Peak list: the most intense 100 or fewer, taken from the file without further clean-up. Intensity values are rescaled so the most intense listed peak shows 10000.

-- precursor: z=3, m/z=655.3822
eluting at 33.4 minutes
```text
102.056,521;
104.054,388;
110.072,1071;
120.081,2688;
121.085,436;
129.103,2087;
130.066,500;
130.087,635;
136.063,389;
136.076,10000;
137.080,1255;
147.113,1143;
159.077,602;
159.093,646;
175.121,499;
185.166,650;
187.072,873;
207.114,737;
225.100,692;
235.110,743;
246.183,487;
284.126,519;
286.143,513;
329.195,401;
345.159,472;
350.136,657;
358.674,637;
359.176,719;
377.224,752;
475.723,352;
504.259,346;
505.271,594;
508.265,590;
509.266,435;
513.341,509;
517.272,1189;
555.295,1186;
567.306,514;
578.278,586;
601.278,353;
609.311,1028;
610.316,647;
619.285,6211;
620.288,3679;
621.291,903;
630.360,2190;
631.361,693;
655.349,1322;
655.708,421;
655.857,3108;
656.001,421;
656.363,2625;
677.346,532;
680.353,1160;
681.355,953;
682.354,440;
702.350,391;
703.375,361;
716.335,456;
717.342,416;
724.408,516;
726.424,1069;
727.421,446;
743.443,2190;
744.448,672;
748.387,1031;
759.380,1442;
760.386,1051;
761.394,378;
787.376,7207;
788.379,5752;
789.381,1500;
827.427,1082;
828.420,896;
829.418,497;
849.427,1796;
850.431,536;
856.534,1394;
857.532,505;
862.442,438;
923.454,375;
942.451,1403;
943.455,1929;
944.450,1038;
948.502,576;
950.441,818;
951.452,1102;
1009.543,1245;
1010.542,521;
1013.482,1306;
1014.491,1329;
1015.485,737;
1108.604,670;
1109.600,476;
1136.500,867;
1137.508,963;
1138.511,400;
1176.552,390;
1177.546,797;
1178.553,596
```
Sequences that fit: {"DAVAKLQPGEVLLLENVR": "99%"}
Modified residues: none | Chemical formula: C87H150N24O27 | Calculated mass: 1963.1102 Da | Mass error: +7.4 ppm | Explained intensity: 14% | Cleavages seen: 9 of 17 | From protein: Phosphoglycerate kinase (pgk, A0A8S0WDY2) | Location: 102-119 | Measured neutral mass: 1963.125 Da
Identified fragments: imm. E = 102.056, a2 = 159.077, y1 = 175.121, b2 = 187.072, b3 = 286.143, b10(2+) = 505.271, y4 = 517.272, y5 = 630.360, y5 M+1 = 631.361, b7 = 726.424, y6 = 743.443, y6 M+1 = 744.448, y7 = 856.534, y7 M+1 = 857.532, b10 = 1009.543, b10 M+1 = 1010.542, b11 = 1108.604, b11 M+1 = 1109.600
Apparently also in the isolation window: RFEADPAYADFATMMVK (3+, m/z 654.98): y1 = 147.113, y2 = 246.183, y3 = 377.224, b4 = 504.259, y4 = 508.265, y5 = 609.311, b5 = 619.285, y6 = 680.353, b7 = 787.376, y7 = 827.427, y8 = 942.451, b8 = 950.441, y9 = 1013.482, y10 = 1176.552

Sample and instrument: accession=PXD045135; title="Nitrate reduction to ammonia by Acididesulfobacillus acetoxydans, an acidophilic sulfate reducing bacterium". Species of origin: Acididesulfobacillus acetoxydans. Experimental condition: strain: DSM 29876; material: cells; medium: anoxic basal medium with glycerol and yeast extract; time: mid-exponential phase; treatment: sulfate as electron acceptor (20 mM sulfate). The digest was prepared with trypsin. Run on Orbitrap Exploris 480, fragmented with HCD.